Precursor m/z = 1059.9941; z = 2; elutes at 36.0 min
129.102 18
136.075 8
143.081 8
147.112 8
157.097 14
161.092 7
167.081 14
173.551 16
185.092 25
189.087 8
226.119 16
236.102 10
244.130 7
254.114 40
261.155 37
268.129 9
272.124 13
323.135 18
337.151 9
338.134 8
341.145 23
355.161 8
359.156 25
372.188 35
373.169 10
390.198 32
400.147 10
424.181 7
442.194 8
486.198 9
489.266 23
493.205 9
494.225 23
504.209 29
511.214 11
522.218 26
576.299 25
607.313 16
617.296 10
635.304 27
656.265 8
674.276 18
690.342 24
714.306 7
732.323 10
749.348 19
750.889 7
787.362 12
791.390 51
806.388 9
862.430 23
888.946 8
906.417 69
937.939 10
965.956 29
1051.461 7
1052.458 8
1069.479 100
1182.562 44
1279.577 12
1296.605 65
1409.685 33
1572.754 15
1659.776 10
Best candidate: STPSSSYLNLYDTNSVENK
P(correct): 99%
Next best: none found
Modified residues: none; Chemical formula: C90H139N23O36; Precursor error: -0.8 ppm; Explained intensity: 71%; Backbone bonds with an ion: 16 of 18; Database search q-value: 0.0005; Order not fixed by the main ion series: S1-T2, P3-S4
Ion assignments:
  129.102 y1-H2O
  136.075 imm Y
  147.112 y1
  157.097 int PS-CO
  161.092 a2
  167.081 int PS-H2O
  185.092 int PS
  189.087 b2
  244.130 y2-NH3
  254.114 int PSS-H2O
  261.155 y2
  268.129 b3-H2O
  272.124 int PSS
  338.134 int SSY
  355.161 b4-H2O
  359.156 int PSSS
  372.188 y3-H2O
  373.169 b4
  390.198 y3
  442.194 b5-H2O
  489.266 y4
  522.218 int PSSSY
  576.299 y5
  635.304 int PSSSYL
  690.342 y6
  791.390 y7
  906.417 y8
  965.956 y17^2
  1052.458 y9-NH3
  1069.479 y9
  1182.562 y10
  1279.577 y11-NH3
  1296.605 y11
  1409.685 y12
  1572.754 y13
  1659.776 y14

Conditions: For digestion, trypsin was used. MS/MS acquired on Orbitrap Fusion.